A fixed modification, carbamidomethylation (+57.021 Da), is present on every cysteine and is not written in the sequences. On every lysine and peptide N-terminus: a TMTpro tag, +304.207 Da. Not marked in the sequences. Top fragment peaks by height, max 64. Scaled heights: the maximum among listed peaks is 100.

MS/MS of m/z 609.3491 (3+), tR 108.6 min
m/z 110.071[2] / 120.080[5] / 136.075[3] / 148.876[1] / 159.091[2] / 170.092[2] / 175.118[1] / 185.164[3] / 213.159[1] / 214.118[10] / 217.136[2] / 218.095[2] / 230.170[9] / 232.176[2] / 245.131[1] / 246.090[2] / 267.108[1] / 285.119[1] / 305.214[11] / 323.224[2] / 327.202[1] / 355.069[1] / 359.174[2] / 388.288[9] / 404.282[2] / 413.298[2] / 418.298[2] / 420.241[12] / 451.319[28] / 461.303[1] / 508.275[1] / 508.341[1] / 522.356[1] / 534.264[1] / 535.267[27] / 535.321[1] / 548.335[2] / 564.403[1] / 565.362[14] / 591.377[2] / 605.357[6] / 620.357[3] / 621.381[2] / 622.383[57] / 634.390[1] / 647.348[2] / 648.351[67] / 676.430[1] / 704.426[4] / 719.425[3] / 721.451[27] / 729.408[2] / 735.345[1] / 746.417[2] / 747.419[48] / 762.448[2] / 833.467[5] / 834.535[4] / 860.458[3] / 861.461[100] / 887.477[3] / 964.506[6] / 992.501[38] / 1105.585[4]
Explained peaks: 861.461 -> b5, 648.351 -> b3, 622.383 -> y3, 747.419 -> b4, 992.501 -> b6, 451.319 -> y1, 721.451 -> y4, 535.267 -> b2, 565.362 -> y2, 420.241 -> b1, 305.214 -> tag ion, 214.118 -> int VN, 605.357 -> y3-NH3, 964.506 -> a6, 833.467 -> a5, 834.535 -> y5, 1105.585 -> b7, 704.426 -> y4-NH3, 185.164 -> int IV-CO, 620.357 -> a3, 719.425 -> a4, 218.095 -> int NM-CO, 246.090 -> int NM, 217.136 -> int ML-CO, 729.408 -> b4-H2O, 359.174 -> int NML, 548.335 -> y2-NH3, 245.131 -> int ML, 213.159 -> int IV, 327.202 -> int IVN
Peptide matches: {"N(+0.98)DIVNMLVGNK": "99%"}
PTMs: deamidation on N1
Formula: C67[13C]14H138N16[15N]4O24S
Monoisotopic mass: 1825.0265 Da
Share of listed intensity explained: 86%
Cleavages seen: 10 of 10
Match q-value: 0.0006
Taxon: Mus musculus
Residues whose order the peaks leave open: none

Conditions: The sample was obtained from Mus musculus. The sample: material: chondrocytes; extract: total protein (unenriched); fraction: 12. Protein cleavage by trypsin. Mass spectrometer used: Orbitrap Fusion Lumos.